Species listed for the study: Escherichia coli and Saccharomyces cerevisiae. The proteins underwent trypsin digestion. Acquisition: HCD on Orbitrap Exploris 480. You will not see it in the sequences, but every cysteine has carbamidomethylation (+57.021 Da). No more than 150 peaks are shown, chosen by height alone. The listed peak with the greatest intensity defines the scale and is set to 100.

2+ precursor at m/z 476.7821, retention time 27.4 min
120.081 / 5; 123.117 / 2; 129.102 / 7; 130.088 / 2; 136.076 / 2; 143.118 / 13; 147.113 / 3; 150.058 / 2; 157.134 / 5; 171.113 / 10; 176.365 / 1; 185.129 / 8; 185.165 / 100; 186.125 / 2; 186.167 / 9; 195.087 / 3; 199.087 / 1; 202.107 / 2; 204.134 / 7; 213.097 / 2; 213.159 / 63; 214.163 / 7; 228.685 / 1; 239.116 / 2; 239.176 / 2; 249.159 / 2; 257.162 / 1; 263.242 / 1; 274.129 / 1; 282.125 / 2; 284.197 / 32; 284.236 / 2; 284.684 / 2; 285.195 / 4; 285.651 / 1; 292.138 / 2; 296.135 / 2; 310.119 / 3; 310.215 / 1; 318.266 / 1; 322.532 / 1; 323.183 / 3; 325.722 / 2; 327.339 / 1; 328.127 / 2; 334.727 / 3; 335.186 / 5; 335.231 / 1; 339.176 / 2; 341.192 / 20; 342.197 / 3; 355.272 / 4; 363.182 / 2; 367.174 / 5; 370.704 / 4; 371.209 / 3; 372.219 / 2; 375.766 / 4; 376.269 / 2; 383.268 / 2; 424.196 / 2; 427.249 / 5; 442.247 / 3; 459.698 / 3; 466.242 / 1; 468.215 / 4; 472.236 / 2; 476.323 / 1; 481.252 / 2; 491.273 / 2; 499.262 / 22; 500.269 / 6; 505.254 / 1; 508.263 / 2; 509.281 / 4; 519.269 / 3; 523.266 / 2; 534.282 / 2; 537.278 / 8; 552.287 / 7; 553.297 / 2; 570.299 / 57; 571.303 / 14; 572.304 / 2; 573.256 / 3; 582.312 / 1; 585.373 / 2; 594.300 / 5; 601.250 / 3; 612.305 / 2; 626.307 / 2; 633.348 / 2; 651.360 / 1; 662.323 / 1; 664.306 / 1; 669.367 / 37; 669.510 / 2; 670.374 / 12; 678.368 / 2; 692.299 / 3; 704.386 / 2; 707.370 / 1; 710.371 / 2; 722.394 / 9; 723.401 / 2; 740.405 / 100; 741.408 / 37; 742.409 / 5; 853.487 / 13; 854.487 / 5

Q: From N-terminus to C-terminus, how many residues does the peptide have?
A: The peptide has 10 residues.

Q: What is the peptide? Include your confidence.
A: VLAVAGTHGK (confident)

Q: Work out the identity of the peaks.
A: y1-18 at 129.102, y1-17 at 130.088, AV-28 internal at 143.118, y1 at 147.113, LA-28 internal at 157.134, AV internal at 171.113, LA internal at 185.129, a2 at 185.165, y2-18 at 186.125, a2 isotope at 186.167, HG internal at 195.087, y2 at 204.134, b2 at 213.159, b2 isotope at 214.163, b3 at 284.197, y6(2+) at 285.651, GTH internal at 296.135, y3-18 at 323.183, y7(2+) at 335.186, y3 at 341.192, y3 isotope at 342.197, a4 at 355.272, AGTH internal at 367.174, y8(2+) at 370.704, y8(2+) isotope at 371.209, b4 at 383.268, y9(2+) at 427.249, y5-18 at 481.252, y5 at 499.262, y5 isotope at 500.269, y6-18 at 552.287, y6 at 570.299, y6 isotope at 571.303, y6 2nd isotope at 572.304, y7-18 at 651.360, y7 at 669.367, y7 isotope at 670.374, y8-18 at 722.394, y8-18 isotope at 723.401, y8 at 740.405, y8 isotope at 741.408, y8 2nd isotope at 742.409, y9 at 853.487, y9 isotope at 854.487

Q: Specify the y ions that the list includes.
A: y1, y2, y3, y5, y6, y7, y8 and y9.

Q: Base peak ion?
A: m/z 740.405 represents y8, namely the last 8 residues (AVAGTHGK), charge 1+.

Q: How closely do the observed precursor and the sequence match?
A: Theoretical m/z = 476.7824, thus error = -0.5 ppm.

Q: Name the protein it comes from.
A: UDP-N-acetylmuramate--L-alanyl-gamma-D-glutamyl-meso-2,6-diaminoheptandioate ligase (mpl, P37773, Escherichia coli), residues 105 to 114.